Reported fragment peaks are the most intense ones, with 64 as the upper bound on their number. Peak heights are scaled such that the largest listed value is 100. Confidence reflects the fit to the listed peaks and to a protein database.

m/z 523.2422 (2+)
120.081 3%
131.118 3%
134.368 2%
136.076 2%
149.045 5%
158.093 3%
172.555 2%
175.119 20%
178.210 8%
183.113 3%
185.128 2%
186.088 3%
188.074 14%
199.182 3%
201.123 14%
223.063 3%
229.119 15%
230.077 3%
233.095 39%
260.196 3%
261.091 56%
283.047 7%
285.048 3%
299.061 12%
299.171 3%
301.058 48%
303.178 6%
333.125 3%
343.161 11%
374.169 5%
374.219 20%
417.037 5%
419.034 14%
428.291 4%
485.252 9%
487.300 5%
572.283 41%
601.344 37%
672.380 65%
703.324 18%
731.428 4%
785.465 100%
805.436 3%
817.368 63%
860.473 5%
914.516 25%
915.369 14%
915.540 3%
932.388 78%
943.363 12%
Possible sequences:
  IDNMSYFR, 99%
PTMs: none | Monoisotopic mass: 1044.4699 Da | Intensity explained: 35% | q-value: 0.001 | From protein: Cytokine receptor (LOC113492128, A0A7E5VAE2) | Residues: 278-285 | Species: Trichoplusia ni | Neutral mass: 1044.470 Da | Order taken from the database: Y6-F7
Annotated peaks:
120.081  imm F
136.076  imm Y
158.093  y(1)-17
175.119  y(1)
201.123  a(2)
229.119  b(2)
333.125  int NMS
343.161  b(3)
485.252  y(3)
572.283  y(4)
703.324  y(5)
817.368  y(6)
915.369  y(7)-17
932.388  y(7)

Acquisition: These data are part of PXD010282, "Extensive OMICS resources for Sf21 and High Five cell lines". Organisms in this study: Spodoptera frugiperda and Trichoplusia ni. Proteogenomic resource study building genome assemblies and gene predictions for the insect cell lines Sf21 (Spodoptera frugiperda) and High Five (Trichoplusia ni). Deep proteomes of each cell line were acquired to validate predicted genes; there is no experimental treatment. The sample: strain: High Five; material: cells; extract: tryptic peptides, high pH reversed-phase prefractionated; method: MaxQuant Andromeda peak list, HCD FTMS. Peptides were generated by digestion with trypsin. Processing: isotope clusters collapsed and converted to charge 1; other peaks left as measured.